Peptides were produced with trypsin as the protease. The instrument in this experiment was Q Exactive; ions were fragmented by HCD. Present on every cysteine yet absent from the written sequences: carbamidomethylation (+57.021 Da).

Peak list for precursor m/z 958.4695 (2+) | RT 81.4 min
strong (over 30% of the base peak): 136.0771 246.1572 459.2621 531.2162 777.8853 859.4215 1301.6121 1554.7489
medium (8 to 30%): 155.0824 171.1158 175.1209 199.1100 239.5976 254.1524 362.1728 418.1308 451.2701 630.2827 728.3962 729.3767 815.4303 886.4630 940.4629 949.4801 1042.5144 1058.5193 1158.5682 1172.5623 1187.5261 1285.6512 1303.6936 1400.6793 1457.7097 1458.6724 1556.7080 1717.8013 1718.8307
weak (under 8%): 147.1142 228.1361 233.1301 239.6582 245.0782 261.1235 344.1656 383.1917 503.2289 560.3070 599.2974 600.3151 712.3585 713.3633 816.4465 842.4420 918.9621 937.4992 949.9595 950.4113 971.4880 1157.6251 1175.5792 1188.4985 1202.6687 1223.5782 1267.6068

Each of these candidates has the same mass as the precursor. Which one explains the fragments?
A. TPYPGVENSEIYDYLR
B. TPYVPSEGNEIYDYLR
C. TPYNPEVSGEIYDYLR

A, TPYPGVENSEIYDYLR. In terms of matched b and y ions, the counts are 15 for A, 10 for B and 10 for C.

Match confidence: 0.99
Marked peaks: imm. Y at 136.0771; internal PG at 155.0824; a2 at 171.1158; y1 at 175.1209; b2 at 199.1100; internal PY-CO at 233.1301; internal PGV at 254.1524; internal PY at 261.1235; b3-H2O at 344.1656; b3 at 362.1728; y3 at 451.2701; y13^2 at 777.8853; y6 at 842.4420; y14^2 at 859.4215; parent-NH3^2 at 949.9595; y7 at 971.4880; y8 at 1058.5193; y9 at 1172.5623; y10 at 1301.6121; y11 at 1400.6793; y12 at 1457.7097; y13 at 1554.7489; y14 at 1717.8013